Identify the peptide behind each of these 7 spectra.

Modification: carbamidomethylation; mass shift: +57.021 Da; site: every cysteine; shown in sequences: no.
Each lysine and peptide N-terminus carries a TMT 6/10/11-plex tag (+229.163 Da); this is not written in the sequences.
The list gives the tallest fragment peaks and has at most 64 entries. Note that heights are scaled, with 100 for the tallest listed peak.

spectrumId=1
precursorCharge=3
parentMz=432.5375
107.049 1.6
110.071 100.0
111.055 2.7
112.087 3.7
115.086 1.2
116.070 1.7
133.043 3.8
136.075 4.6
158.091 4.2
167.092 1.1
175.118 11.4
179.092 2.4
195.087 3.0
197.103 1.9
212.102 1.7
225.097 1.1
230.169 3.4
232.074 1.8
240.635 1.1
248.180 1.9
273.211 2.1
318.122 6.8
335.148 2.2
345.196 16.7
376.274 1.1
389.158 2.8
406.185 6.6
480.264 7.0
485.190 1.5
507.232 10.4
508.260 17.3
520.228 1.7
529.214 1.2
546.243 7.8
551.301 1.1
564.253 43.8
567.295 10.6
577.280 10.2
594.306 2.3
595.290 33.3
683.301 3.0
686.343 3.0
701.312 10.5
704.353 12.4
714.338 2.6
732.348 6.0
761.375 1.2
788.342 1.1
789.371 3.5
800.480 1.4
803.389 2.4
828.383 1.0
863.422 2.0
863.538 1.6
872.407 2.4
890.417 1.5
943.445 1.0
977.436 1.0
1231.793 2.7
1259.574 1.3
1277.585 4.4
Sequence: DYSHGTACR, 0.99
Calculated monoisotopic mass: 1294.5927 Da; Observed mass: 1294.591 Da
Explained peaks: immonium H 110.071, immonium R-NH3 112.087, immonium C(cam) 133.043, immonium Y 136.075, y1-NH3 158.091, int. HG-CO 167.092, y1 175.118, int. HG 195.087, int. SH-CO 197.103, int. SH 225.097, intact tag 230.169, int. AC 232.074, y2-NH3 318.122, y2 335.148, b1 345.196, y3-NH3 389.158, y3 406.185, a2 480.264, y4 507.232, b2 508.260, y5-H2O 546.243, y5 564.253, a3 567.295, b3-H2O 577.280, b3 595.290, y6-H2O 683.301, y6 701.312, a4 704.353, b4-H2O 714.338, b4 732.348, a5 761.375, y7 788.342, b5 789.371, b6-H2O 872.407, b6 890.417, b7-H2O 943.445

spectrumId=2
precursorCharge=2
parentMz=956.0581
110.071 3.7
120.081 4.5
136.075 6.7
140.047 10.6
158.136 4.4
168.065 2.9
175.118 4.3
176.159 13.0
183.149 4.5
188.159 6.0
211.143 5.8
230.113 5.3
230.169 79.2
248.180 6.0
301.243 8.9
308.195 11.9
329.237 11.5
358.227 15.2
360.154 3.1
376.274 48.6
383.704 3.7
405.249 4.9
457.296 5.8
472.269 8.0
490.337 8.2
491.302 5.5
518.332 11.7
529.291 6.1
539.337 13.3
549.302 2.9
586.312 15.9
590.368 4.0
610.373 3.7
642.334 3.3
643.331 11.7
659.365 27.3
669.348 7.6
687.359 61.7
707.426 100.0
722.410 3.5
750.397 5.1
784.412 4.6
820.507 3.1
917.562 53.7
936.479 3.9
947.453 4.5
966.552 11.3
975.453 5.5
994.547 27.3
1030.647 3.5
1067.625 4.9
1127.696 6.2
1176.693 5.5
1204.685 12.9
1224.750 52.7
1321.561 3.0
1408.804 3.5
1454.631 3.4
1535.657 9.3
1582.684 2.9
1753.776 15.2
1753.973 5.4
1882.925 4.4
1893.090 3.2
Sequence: QNGGTPPIPIPAYK, 0.99
Calculated monoisotopic mass: 1910.1031 Da; Observed mass: 1910.102 Da
Explained peaks: immonium Y 136.075, int. PI-CO 183.149, int. PI 211.143, intact tag 230.169, int. PPI 308.195, b1 358.227, y1 376.274, int. PPIP 405.249, b2 472.269, int. PPIPI 518.332, b3 529.291, y2 539.337, b4 586.312, y3 610.373, a5 659.365, b5-H2O 669.348, b5 687.359, y4 707.426, b6 784.412, y5 820.507, y6 917.562, a8 966.552, b8 994.547, y7 1030.647, y8 1127.696, a10 1176.693, b10 1204.685, y9 1224.750

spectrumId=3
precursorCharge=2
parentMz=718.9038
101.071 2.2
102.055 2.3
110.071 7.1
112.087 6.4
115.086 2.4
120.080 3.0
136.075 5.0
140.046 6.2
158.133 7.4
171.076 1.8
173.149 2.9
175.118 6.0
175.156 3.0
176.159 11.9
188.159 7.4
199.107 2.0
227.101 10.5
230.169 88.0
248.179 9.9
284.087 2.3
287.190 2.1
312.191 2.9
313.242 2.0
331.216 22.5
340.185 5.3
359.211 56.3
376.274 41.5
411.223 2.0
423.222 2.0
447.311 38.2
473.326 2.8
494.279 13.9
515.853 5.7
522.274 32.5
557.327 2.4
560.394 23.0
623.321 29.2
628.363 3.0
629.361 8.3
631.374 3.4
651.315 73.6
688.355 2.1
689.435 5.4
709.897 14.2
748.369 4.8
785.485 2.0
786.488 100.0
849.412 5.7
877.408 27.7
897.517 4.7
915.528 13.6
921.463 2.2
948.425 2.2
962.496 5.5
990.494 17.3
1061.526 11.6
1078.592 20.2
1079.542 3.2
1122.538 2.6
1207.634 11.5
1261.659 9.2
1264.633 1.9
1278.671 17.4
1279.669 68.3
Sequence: EYEPEIAK, 0.99
Calculated monoisotopic mass: 1435.7964 Da; Observed mass: 1435.793 Da
Explained peaks: immonium E 102.055, immonium Y 136.075, int. EP-CO 199.107, int. EP 227.101, intact tag 230.169, a1 331.216, int. PEI 340.185, b1 359.211, y1 376.274, int. PEIA 411.223, y2 447.311, a2 494.279, b2 522.274, y3 560.394, a3 623.321, b3 651.315, y4 689.435, precursor-H2O^2 709.897, b4 748.369, y5 786.488, a5 849.412, b5 877.408, y6-H2O 897.517, y6 915.528, a6 962.496, b6 990.494, b7 1061.526, y7 1078.592

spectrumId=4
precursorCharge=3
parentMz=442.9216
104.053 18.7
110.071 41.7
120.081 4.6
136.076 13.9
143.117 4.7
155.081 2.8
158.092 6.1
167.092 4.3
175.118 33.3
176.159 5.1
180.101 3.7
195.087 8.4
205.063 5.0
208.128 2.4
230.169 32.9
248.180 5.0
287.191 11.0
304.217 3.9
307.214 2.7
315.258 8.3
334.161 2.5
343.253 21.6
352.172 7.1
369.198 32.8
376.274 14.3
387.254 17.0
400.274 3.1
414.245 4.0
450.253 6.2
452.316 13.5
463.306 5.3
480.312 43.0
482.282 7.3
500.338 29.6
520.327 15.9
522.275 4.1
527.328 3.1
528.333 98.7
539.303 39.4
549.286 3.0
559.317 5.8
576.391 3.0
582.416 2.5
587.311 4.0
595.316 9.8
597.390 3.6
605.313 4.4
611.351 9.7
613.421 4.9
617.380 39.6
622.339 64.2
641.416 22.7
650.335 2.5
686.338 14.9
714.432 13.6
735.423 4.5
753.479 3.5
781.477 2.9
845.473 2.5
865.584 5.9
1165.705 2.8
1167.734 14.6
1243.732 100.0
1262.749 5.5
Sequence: GQLIM(+15.99)GIGHR, 0.99
Calculated monoisotopic mass: 1325.7441 Da; Observed mass: 1325.743 Da
Explained peaks: immonium M 104.053, immonium H 110.071, y1-NH3 158.092, int. GH-CO 167.092, y1 175.118, int. GH 195.087, int. M(+15.99)G 205.063, intact tag 230.169, b1 287.191, y3-NH3 352.172, y3 369.198, a2 387.254, y4 482.282, a3 500.338, y5-NH3 522.275, b3 528.333, y5 539.303, a4 613.421, y6-CH4SO 622.339, b4 641.416, y6 686.338, y7-CH4SO 735.423, b6-CH4SO 781.477, b6 845.473

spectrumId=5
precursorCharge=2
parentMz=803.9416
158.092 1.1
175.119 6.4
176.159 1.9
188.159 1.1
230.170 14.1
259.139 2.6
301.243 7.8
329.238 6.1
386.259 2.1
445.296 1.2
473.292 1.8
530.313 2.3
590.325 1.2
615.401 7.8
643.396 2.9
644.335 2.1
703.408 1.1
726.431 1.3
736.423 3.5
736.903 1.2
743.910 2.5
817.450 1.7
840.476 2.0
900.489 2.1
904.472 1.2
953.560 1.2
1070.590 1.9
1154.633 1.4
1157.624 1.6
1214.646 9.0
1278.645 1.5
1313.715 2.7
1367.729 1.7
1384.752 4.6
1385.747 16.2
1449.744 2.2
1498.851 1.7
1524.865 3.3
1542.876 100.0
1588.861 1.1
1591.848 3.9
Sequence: VGSGIM(+15.99)NLGGSLTR, 0.99
Calculated monoisotopic mass: 1605.8711 Da; Observed mass: 1605.869 Da
Explained peaks: y1-NH3 158.092, y1 175.119, intact tag 230.170, y2-NH3 259.139, a1 301.243, b1 329.238, b2 386.259, a3 445.296, b3 473.292, b4 530.313, y6 590.325, a5 615.401, b5 643.396, y7 703.408, b6-CH4SO 726.431, y8 817.450, b7-CH4SO 840.476, y9-CH4SO 900.489, b7 904.472, b8-CH4SO 953.560, y11-CH4SO 1070.590, b11-CH4SO 1154.633, y12-CH4SO 1157.624, y13-CH4SO 1214.646, y13 1278.645, b12-H2O 1313.715

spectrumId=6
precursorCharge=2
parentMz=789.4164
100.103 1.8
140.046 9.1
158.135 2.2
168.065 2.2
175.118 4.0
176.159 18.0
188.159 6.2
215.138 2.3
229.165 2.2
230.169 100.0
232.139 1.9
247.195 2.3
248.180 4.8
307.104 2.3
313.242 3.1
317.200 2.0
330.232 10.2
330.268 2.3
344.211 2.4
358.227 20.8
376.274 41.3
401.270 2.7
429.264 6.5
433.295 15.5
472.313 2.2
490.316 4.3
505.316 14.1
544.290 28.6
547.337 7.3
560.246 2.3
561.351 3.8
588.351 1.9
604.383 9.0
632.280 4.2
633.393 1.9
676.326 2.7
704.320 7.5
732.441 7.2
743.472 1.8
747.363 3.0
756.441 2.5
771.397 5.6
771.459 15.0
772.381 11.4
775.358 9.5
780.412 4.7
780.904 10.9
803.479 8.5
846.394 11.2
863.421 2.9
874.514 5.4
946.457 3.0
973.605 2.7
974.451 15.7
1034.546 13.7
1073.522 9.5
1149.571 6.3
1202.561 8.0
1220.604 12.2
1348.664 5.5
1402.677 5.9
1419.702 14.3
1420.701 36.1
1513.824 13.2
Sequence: QADCAAQVEK, 0.99
Calculated monoisotopic mass: 1576.8285 Da; Observed mass: 1576.818 Da
Explained peaks: intact tag 230.169, a1 330.232, b1 358.227, y1 376.274, a2 401.270, b2 429.264, y2 505.316, b3 544.290, y3 604.383, a4 676.326, b4 704.320, y4 732.441, a5 747.363, b5 775.358, precursor-H2O^2 780.412, precursor-NH3^2 780.904, y5 803.479, b6 846.394, y6 874.514, a7 946.457, b7 974.451, y7 1034.546, b8 1073.522, y8 1149.571, b9 1202.561, y9 1220.604

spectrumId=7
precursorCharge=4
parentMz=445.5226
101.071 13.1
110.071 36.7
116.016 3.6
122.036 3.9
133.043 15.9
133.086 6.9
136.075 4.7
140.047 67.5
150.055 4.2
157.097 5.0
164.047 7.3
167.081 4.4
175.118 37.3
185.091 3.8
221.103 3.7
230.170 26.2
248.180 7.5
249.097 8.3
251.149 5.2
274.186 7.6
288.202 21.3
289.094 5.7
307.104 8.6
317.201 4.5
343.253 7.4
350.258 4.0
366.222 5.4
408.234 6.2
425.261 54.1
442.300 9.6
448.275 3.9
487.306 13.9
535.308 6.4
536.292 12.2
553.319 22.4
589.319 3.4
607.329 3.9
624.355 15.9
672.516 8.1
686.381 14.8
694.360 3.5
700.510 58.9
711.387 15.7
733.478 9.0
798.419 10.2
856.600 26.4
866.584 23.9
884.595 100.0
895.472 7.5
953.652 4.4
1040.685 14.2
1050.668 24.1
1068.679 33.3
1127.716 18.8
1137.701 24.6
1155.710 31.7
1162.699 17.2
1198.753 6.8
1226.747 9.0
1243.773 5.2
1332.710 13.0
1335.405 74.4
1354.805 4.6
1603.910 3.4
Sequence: LKPSPSSAQHLR, 0.99
Calculated monoisotopic mass: 1778.0568 Da; Observed mass: 1778.061 Da
Explained peaks: immonium Q 101.071, immonium H 110.071, int. PS-CO 157.097, int. PS-H2O 167.081, y1 175.118, int. PS 185.091, intact tag 230.170, int. HL 251.149, y2 288.202, b1 343.253, y3-NH3 408.234, y3 425.261, y4-H2O 535.308, y4-NH3 536.292, y4 553.319, y5-NH3 607.329, y5 624.355, a2 672.516, y6-NH3 694.360, b2 700.510, y6 711.387, y7 798.419, a4 856.600, b4-H2O 866.584, b4 884.595, y8 895.472, a6 1040.685, b6-H2O 1050.668, b6 1068.679, a7 1127.716, b7-H2O 1137.701, b7 1155.710, a8 1198.753, b8 1226.747, b9 1354.805

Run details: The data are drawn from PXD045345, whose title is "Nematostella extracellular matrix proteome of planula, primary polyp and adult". The sample was sourced from Nematostella vectensis. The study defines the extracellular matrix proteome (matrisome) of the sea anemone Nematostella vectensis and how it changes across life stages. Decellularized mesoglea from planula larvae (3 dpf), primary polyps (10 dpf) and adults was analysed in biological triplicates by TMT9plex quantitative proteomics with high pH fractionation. Enzymatic digestion was performed using trypsin. Mass spectrometer used: Q Exactive.